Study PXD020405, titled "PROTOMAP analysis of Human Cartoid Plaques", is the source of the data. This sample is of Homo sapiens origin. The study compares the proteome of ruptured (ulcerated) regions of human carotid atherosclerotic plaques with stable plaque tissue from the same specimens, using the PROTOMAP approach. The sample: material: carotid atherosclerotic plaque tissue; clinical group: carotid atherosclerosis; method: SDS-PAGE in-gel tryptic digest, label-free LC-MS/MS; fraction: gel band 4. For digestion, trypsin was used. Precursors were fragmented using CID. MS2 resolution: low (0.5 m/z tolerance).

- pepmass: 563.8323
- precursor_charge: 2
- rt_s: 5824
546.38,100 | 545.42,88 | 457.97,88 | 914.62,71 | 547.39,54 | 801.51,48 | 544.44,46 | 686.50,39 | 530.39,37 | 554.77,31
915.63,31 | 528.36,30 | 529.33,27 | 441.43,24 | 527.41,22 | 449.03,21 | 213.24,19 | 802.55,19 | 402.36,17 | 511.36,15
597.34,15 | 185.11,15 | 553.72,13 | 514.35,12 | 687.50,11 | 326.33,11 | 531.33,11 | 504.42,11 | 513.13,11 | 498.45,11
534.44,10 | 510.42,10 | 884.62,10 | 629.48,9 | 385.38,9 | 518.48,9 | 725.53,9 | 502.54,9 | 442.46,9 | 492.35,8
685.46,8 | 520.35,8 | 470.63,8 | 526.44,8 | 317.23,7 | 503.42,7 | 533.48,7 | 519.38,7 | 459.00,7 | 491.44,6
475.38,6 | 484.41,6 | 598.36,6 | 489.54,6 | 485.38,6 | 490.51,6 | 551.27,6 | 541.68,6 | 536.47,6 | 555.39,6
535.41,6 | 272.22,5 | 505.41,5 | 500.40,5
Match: NVQVSTLPLR (60%)
Measured neutral mass: 1125.650 Da
Fragment ions: 686.50: y6; 554.77: precursor-H2O++; 528.36: b5; 441.43: b4; 511.36: b5-NH3; 687.50: y6 iso1; 498.45: y4; 510.42: b5-H2O; 629.48: b6; 385.38: y3; 725.53: b7-NH3; 442.46: b4 iso1; 500.40: a5